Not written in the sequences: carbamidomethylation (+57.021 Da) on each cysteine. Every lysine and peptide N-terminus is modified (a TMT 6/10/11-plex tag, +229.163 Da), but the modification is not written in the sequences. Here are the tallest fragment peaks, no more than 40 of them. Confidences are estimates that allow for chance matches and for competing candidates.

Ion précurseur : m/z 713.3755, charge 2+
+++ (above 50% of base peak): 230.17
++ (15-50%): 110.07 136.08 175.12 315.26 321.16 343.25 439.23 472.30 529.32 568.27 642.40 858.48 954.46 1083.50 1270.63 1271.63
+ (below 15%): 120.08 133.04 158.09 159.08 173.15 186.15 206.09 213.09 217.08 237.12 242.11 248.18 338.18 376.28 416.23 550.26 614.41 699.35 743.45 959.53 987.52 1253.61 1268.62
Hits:
  IEGLTN[+0.9840]ETYR: 99%
PTMs: deamidation on N6; Molecular formula: C59[13C]4H101N14[15N]O22; Theoretical neutral mass: 1424.7350 Da; Error: +1.0 ppm; Intensity explained: 69%
Peaks accounted for:
175.12,y1
338.18,y2
439.23,y3
568.27,y4
954.46,y8
1083.50,y9
343.25,b1
472.30,b2
529.32,b3
642.40,b4
743.45,b5
858.48,b6
987.52,b7
158.09,y1-NH3
321.16,y2-NH3
550.26,y4-H2O
315.26,a1
614.41,a4
959.53,a7
217.08,internal TN[+0.9840]
136.08,Imm-Y
230.17,tag ion

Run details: The sample was obtained from Mus musculus. Recorded for this sample: strain: C57BL/6J; material: pancreatic islets.